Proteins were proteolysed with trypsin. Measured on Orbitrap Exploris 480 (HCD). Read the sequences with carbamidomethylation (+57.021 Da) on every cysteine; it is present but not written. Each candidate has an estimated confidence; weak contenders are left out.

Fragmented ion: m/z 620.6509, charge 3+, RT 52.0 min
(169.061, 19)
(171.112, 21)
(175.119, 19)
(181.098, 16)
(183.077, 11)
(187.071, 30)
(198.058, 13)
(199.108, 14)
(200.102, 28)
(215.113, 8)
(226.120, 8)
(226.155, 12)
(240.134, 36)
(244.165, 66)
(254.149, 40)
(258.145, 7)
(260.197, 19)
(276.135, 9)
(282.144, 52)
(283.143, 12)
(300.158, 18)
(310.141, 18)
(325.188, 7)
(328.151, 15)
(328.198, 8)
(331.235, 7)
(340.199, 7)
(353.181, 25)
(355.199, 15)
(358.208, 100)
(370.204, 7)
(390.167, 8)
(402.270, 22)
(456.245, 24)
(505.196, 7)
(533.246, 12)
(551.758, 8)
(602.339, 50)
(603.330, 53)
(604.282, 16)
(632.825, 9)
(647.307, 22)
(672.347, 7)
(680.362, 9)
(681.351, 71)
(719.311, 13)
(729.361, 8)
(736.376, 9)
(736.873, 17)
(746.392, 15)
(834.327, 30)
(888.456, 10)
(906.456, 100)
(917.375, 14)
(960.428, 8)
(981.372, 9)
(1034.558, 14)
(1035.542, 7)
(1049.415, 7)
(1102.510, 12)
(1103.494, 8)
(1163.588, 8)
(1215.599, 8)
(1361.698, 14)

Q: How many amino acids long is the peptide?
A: The peptide is 17 residues long.

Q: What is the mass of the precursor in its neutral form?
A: It comes to 1858.931 Da, via (m/z − 1.00728) × 3.

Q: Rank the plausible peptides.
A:
- EGIAQPTEKPEYDAALK 99%

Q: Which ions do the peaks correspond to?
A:
260.197: y(2)
331.235: y(3)
402.270: y(4)
680.362: y(6)
906.456: y(8)
1034.558: y(9)
1163.588: y(10)
632.825: y(11) 2+
1361.698: y(12)
681.351: y(12) 2+
187.071: b(2)
300.158: b(3)
888.456: y(8)-H2O
672.347: y(12)-H2O 2+
736.376: y(13)-H2O 2+
736.873: y(13)-NH3 2+
169.061: b(2)-H2O
282.144: b(3)-H2O
353.181: b(4)-H2O
310.141: internal PTE-H2O
328.151: internal PTE
355.199: internal EKP
390.167: internal PEY
456.245: internal PTEK
505.196: internal PEYD

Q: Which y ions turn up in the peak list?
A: y2, y3, y4, y6, y8, y9, y10, y11 and y12.